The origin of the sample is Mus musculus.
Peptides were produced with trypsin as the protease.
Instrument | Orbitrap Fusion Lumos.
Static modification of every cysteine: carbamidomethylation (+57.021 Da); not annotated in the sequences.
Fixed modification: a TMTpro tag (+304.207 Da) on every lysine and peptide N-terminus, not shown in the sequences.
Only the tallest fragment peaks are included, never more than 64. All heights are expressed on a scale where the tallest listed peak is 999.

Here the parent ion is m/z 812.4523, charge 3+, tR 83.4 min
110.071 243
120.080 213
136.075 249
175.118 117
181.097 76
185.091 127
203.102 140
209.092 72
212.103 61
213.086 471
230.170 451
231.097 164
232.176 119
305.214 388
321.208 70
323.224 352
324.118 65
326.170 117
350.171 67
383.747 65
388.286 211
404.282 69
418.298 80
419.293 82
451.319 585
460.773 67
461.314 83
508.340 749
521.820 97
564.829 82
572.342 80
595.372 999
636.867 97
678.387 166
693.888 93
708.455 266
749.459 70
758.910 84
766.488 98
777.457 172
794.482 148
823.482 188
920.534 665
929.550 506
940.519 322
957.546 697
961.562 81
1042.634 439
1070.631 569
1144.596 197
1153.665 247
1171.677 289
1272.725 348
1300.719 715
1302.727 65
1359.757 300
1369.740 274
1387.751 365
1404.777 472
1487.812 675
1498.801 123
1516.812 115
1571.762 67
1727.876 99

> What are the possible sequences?
RFSVYITESQPDLSGK
Match confidence: 0.99
Alternative assignments: -

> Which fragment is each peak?
451.319 (y1), 508.340 (y2), 595.372 (y3), 708.455 (y4), 823.482 (y5), 920.534 (y6), 460.773 (y6(2+)), 461.314 (b1), 794.482 (b4), 957.546 (b5), 1070.631 (b6), 1171.677 (b7), 1300.719 (b8), 1387.751 (b9), 1727.876 (b12), 678.387 (b3-NH3), 777.457 (b4-NH3), 940.519 (b5-NH3), 1153.665 (b7-H2O), 1369.740 (b9-H2O), 766.488 (a4), 929.550 (a5), 1042.634 (a6), 1272.725 (a8), 1359.757 (a9), 185.091 (internal-PD-CO), 203.102 (internal-TE-CO), 213.086 (internal-PD), 231.097 (internal-TE), 326.170 (internal-PDL), 350.171 (internal-SVY), 120.080 (immonium F), 136.075 (immonium Y), 305.214 (cleaved tag)

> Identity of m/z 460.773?
At m/z 460.773: y6(2+), corresponding to the last 6 residues (PDLSGK), charge 2+.

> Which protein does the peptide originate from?
Translation initiation factor eIF2B subunit alpha (Eif2b1, Q99LC8), residues 147 to 162.

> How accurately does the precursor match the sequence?
theoretical_mz=812.4524; error=-0.1 ppm.